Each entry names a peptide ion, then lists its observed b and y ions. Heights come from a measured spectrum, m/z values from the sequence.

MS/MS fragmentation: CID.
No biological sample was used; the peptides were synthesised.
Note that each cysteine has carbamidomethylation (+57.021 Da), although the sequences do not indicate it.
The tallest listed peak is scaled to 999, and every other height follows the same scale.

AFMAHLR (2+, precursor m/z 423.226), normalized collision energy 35
175.119   92 (y1)
219.113   310 (b2)
248.653   27 (y4++)
288.203   113 (y2)
314.173   658 (y5++)
350.153   167 (b3)
387.708   301 (y6++)
425.262   6 (y3)
496.299   623 (y4)
558.249   67 (b5)
627.340   999 (y5)
671.333   63 (b6)
774.408   14 (y6)

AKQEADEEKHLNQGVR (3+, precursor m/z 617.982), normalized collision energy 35
175.119   5 (y1)
200.139   70 (b2)
229.124   2 (b4++)
230.137   1 (y4++)
274.187   5 (y2)
322.156   3 (b6++)
328.198   51 (b3)
331.209   22 (y3)
343.701   5 (y6++)
386.677   6 (b7++)
412.230   359 (y7++)
451.199   2 (b8++)
457.241   29 (b4)
459.267   44 (y4)
476.278   175 (y8++)
515.246   15 (b9++)
528.278   26 (b5)
540.799   168 (y9++)
573.310   211 (y5)
583.775   105 (b10++)
605.320   218 (y10++)
640.318   87 (b11++)
643.305   58 (b6)
662.834   132 (y11++)
686.394   196 (y6)
697.339   24 (b12++)
698.352   293 (y12++)
761.368   26 (b13++)
762.874   599 (y13++)
772.347   32 (b7)
789.879   4 (b14++)
823.453   206 (y7)
826.903   999 (y14++)
839.413   54 (b15++)
901.390   86 (b8)
951.548   25 (y8)
1029.485   92 (b9)
1080.591   47 (y9)
1209.633   10 (y10)
1324.660   2 (y11)
1395.698   1 (y12)

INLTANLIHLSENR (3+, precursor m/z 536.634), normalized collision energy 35
175.119   24 (y1)
209.606   13 (y3++)
228.134   999 (b2)
253.122   4 (y4++)
289.162   58 (y2)
309.664   8 (y5++)
341.218   379 (b3)
378.193   191 (y6++)
418.204   34 (y3)
434.735   191 (y7++)
442.266   155 (b4)
491.277   137 (y8++)
495.790   69 (b9++)
505.237   154 (y4)
513.303   123 (b5)
548.299   381 (y9++)
552.332   53 (b10++)
595.848   25 (b11++)
618.321   65 (y5)
627.346   183 (b6)
660.370   19 (b12++)
717.391   43 (b13++)
740.430   131 (b7)
755.379   101 (y6)
853.514   25 (b8)
868.464   16 (y7)
981.548   4 (y8)

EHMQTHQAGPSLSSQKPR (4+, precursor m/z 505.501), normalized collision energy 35
175.119   9 (y1)
176.780   5 (y4+++)
205.791   1 (y5+++)
255.443   2 (b6+++)
264.666   6 (y4++)
267.109   32 (b2)
272.172   73 (y2)
272.496   73 (y7+++)
298.129   23 (b7+++)
308.182   38 (y5++)
314.131   4 (b5++)
333.858   24 (y9+++)
351.698   97 (y6++)
352.865   28 (y10+++)
373.166   6 (b10+++)
382.661   49 (b6++)
398.149   16 (b3)
400.267   53 (y3)
402.177   12 (b11+++)
408.240   33 (y7++)
419.230   46 (y12+++)
439.872   10 (b12+++)
446.690   45 (b7++)
451.756   17 (y8++)
464.916   111 (y13+++)
468.882   24 (b13+++)
482.209   35 (b8++)
498.599   172 (y14+++)
500.283   44 (y9++)
510.719   9 (b9++)
526.208   6 (b4)
528.793   169 (y10++)
540.579   2 (b15+++)
541.285   200 (y15+++)
559.246   5 (b10++)
564.312   329 (y11++)
583.278   8 (b16+++)
584.965   999 (y16+++)
602.762   27 (b11++)
615.357   69 (y5)
615.628   69 (b17+++)
627.255   25 (b5)
628.341   106 (y12++)
659.304   19 (b12++)
696.871   20 (y13++)
702.389   77 (y6)
746.336   39 (b14++)
747.395   50 (y14++)
764.314   11 (b6)
810.365   3 (b15++)
811.424   3 (y15++)
815.473   15 (y7)
874.413   5 (b16++)
892.373   1 (b7)
902.505   4 (y8)
945.474   6 (y17++)
963.410   2 (b8)
999.558   1 (y9)
1020.432   1 (b9)
1056.580   2 (y10)

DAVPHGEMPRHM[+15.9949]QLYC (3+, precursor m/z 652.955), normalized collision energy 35
187.071   9 (b2)
286.140   35 (b3)
289.140   1 (b6++)
342.112   70 (y2)
383.193   3 (b4)
419.182   1 (b8++)
434.178   3 (y6++)
455.196   13 (y3)
512.229   4 (y7++)
520.251   16 (b5)
545.759   16 (b10++)
560.755   16 (y8++)
577.273   16 (b6)
583.254   15 (y4)
614.288   112 (b11++)
626.275   78 (y9++)
687.806   34 (b12++)
690.797   14 (y10++)
706.315   17 (b7)
719.307   60 (y11++)
730.290   14 (y5)
751.835   102 (b13++)
787.837   34 (y12++)
808.377   295 (b14++)
836.363   999 (y13++)
837.356   184 (b8)
867.349   6 (y6)
885.897   29 (y14++)
889.909   539 (b15++)
921.416   4 (y15++)
934.409   3 (b9)
1023.450   1 (y7)
1090.510   2 (b10)
1120.503   4 (y8)
1251.543   1 (y9)
1374.604   1 (b12)
1437.607   5 (y11)

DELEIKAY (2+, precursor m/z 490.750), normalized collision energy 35
182.081   517 (y1)
245.077   825 (b2)
247.652   2 (y4++)
253.118   243 (y2)
312.174   39 (y5++)
358.161   404 (b3)
368.716   218 (y6++)
381.213   374 (y3)
400.213   395 (b7++)
433.237   3 (y7++)
494.297   12 (y4)
600.288   349 (b5)
623.340   800 (y5)
728.383   180 (b6)
736.424   999 (y6)
799.420   666 (b7)
865.467   1 (y7)